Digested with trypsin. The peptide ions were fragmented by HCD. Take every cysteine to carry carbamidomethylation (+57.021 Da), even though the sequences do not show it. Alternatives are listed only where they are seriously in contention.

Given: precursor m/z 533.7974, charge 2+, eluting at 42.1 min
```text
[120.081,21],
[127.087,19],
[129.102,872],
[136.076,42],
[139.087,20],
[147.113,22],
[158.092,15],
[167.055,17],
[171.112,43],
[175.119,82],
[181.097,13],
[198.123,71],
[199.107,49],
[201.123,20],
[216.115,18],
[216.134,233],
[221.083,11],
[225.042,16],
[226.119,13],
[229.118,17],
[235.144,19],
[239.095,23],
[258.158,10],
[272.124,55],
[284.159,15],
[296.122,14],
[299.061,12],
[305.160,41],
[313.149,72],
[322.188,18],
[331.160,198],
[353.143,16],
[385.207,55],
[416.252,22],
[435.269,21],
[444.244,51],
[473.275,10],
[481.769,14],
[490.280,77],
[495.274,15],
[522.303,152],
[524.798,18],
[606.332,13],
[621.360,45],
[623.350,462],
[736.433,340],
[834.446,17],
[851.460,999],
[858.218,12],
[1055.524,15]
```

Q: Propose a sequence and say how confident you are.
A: {"SKDITSLFR": "99%"}

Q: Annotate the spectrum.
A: {"y_7": 851.460, "y_5": 623.350, "y_6": 736.433, "b_2": 216.134, "b_3": 331.160, "y_4": 522.303, "y_1": 175.119, "y_8^2+": 490.280, "b_3-H2O": 313.149, "b_2-H2O": 198.123, "b_4": 444.244, "b_2-NH3": 199.107, "y_2-NH3": 305.160, "a_4": 416.252, "immonium F": 120.081, "y_3": 435.269, "int(SL)": 201.123, "y_2": 322.188, "int(DI)": 229.118, "y_1-NH3": 158.092, "y_8-NH3^2+": 481.769}

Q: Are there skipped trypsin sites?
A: 1 missed, following K2.

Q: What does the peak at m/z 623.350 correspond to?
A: Ion y_5 is the peak at m/z 623.350: the last 5 residues (TSLFR), charge 1+.